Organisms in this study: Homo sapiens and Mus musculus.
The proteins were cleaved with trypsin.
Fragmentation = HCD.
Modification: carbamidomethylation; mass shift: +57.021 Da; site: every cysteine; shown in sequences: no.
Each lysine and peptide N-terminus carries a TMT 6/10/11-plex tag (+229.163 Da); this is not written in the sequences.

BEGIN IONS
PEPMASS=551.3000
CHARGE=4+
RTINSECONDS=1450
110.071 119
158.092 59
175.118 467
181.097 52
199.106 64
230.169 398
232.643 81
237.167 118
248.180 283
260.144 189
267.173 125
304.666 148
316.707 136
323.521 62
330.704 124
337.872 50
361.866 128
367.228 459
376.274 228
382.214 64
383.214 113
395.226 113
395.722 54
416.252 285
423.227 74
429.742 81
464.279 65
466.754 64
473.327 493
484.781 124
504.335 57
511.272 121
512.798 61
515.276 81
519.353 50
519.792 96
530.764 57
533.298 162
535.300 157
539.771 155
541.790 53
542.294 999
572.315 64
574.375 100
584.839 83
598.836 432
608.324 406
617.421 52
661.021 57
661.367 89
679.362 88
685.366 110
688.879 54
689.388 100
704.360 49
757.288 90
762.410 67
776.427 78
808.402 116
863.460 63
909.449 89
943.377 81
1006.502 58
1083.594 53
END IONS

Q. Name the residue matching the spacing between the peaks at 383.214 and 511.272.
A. That is a gap of 128.058, so it matches glutamine (Q) (residue mass 128.059).

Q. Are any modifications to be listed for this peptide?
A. The answer is no.

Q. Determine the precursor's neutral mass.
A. With 1.00728 as the proton mass, (m/z − 1.00728) × 4 = 2201.171 Da.

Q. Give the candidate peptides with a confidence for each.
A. KEDHDLPTEAPQAHR
Confidence: fairly high

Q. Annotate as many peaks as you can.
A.
542.294: b5++
175.118: y1
598.836: b6++
608.324: y5
230.169: whole tag
416.252: b3++
304.666: y5++
361.866: b5+++
484.781: b4++
511.272: y4
110.071: imm. H
808.402: y7
383.214: y3
909.449: y8
679.362: y6
762.410: b9++
199.106: internal-PT
323.521: b4+++
158.092: y1-NH3
1006.502: y9
688.879: b8-H2O++
181.097: internal-PT-H2O

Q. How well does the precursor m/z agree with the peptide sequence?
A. The theoretical m/z is 551.2971, which gives an error of +5.2 ppm.